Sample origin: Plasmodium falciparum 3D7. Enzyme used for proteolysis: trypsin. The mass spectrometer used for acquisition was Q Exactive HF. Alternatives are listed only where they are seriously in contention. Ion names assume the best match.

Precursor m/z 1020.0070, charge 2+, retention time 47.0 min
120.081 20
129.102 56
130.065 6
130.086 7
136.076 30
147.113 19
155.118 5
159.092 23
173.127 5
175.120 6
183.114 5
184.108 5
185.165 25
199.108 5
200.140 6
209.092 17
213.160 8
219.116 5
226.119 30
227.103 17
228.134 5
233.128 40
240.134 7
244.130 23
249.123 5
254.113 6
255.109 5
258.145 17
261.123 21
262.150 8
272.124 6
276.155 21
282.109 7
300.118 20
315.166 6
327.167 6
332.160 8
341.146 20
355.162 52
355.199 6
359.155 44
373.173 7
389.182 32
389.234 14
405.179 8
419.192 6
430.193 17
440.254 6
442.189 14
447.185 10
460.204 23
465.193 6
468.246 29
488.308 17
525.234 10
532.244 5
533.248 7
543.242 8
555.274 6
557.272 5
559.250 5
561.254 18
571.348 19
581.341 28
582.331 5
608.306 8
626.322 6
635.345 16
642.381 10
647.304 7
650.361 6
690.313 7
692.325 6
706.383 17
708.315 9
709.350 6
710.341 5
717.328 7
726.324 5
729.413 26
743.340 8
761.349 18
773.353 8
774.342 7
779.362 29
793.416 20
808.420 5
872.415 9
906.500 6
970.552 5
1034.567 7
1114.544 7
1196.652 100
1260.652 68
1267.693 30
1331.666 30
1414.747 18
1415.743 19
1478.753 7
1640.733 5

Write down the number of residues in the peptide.
18 residues in total.

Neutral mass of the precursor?
2037.999 Da = 2 × (m/z − 1.00728).

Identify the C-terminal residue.
The residue is lysine (K).

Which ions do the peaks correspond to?
147.113 -> y1 | 276.155 -> y2 | 389.234 -> y3 | 488.308 -> y4 | 635.345 -> y5 | 706.383 -> y6 | 793.416 -> y7 | 906.500 -> y8 | 1034.567 -> y9 | 1260.652 -> y11 | 1478.753 -> y13 | 244.130 -> b2 | 359.155 -> b3 | 460.204 -> b4 | 561.254 -> b5 | 708.315 -> b6 | 779.362 -> b7 | 129.102 -> y1-H2O | 130.086 -> y1-NH3 | 258.145 -> y2-H2O | 571.348 -> y5-CH4SO | 642.381 -> y6-CH4SO | 729.413 -> y7-CH4SO | 970.552 -> y9-CH4SO | 1196.652 -> y11-CH4SO | 1267.693 -> y12-CH4SO | 226.119 -> b2-H2O | 227.103 -> b2-NH3 | 341.146 -> b3-H2O | 442.189 -> b4-H2O | 543.242 -> b5-H2O | 690.313 -> b6-H2O | 761.349 -> b7-H2O | 355.162 -> int PEQ | 405.179 -> int SAM[Oxidation]V | 468.246 -> int PEQI | 555.274 -> int PEQIS | 120.081 -> imm F

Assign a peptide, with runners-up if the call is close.
DKDTTFAPEQISAM[Oxidation]VLEK (confident, 99%)